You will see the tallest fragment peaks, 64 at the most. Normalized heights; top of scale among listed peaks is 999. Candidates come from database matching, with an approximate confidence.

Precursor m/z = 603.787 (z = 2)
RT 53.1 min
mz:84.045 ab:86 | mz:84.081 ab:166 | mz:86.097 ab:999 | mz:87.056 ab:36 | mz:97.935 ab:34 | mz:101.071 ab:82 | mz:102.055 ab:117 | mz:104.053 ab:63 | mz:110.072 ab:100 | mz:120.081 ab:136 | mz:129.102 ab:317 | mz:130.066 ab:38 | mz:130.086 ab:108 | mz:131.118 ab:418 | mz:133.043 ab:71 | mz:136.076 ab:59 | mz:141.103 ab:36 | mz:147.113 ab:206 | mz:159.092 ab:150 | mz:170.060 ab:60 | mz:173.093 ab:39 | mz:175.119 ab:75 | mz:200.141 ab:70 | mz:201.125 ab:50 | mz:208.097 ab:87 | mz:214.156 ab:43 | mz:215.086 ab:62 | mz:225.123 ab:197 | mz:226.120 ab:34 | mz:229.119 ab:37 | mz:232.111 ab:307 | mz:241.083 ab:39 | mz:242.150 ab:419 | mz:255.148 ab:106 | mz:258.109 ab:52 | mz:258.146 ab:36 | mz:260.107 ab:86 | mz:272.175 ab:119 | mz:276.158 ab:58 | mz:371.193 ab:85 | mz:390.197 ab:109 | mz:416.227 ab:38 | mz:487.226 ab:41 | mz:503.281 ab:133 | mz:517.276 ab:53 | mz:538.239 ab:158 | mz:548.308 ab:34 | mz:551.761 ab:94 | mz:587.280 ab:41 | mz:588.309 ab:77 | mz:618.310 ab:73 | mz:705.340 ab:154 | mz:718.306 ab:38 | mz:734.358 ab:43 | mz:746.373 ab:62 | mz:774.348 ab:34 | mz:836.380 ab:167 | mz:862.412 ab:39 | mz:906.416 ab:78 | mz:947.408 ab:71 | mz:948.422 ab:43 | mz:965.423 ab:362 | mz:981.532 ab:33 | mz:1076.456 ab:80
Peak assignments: 84.045 [immonium E-H2O], 84.081 [immonium K-NH3], 86.097 [immonium L/I], 87.056 [immonium N], 101.071 [immonium Q], 102.055 [immonium E], 104.053 [immonium M], 129.102 [y1-H2O], 130.086 [y1-NH3], 147.113 [y1], 201.125 [int(DL-CO)], 214.156 [a2], 225.123 [b2-NH3], 229.119 [int(DL)], 242.150 [b2], 258.109 [int(QE)], 258.146 [y2-H2O], 276.158 [y2], 371.193 [b3], 390.197 [y3], 503.281 [y4], 538.239 [y9-H2O++], 618.310 [y5], 705.340 [y6], 836.380 [y7], 947.408 [y8-H2O], 965.423 [y8], 1076.456 [y9-NH3]
ID: LQEMSDLNEK
Match probability: 0.99
Matched intensity: 61% | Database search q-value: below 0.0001 | Protein match: WH1 domain-containing protein (NEMVEDRAFT_v1g91920, A7RSE6) | Protein's organism: Nematostella vectensis | Observed mass: 1205.559 Da | Order not fixed by the main ion series: L1-Q2

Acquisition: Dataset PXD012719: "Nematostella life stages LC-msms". Taxonomy: Nematostella vectensis. The enzyme used for digestion was trypsin. Fragment spectra were generated by HCD and measured on Q Exactive.